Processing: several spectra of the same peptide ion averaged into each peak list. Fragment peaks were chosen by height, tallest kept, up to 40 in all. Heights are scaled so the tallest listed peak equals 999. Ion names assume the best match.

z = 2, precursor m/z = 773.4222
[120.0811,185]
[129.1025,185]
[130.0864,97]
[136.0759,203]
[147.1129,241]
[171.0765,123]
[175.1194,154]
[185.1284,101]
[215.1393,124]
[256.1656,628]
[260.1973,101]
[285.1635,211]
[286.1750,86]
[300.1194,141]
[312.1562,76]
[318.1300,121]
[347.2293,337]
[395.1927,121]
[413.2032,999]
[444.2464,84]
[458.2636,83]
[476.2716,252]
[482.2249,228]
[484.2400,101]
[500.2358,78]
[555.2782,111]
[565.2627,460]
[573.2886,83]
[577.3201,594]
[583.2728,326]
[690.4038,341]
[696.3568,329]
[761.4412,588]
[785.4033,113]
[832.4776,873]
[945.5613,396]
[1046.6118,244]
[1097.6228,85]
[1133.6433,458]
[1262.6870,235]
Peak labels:
- y(1) +K, 147.1129
- y(2) +L, 260.1973
- y(3) +S, 347.2293
- y(4) +E, 476.2716
- y(5) +T, 577.3201
- y(6) +I, 690.4038
- y(7) +A, 761.4412
- y(8) +A, 832.4776
- y(9) +L, 945.5613
- y(10) +T, 1046.6118
- y(11) +S, 1133.6433
- y(12) +E, 1262.6870
- b(2) +(fo)-AA, 171.0765
- b(4) +LE, 413.2032
- b(5) +S, 500.2358
- b(8) +TLA, 785.4033
- y(1)-H2O, 129.1025
- y(1)-NH3, 130.0864
- y(4)-H2O, 458.2636
- b(4)-H2O, 395.1927
- b(5)-H2O, 482.2249
- b(6)-H2O, 583.2728
- b(7)-H2O, 696.3568
- a(3), 256.1656
- int. AL, 185.1284
- int. TL, 215.1393
- int. TLA, 286.1750
- int. EST-H2O, 300.1194
- int. EST, 318.1300
Rank 1: (fo)-AALESTLAAITESLK (confidence 99%)
Molecular formula: C67H116N16O25; Explained intensity: 83%; Protein's organism: Escherichia coli; Residues whose order the peaks leave open: A1-A2

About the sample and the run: This one is from Escherichia coli. Fragmented by HCD.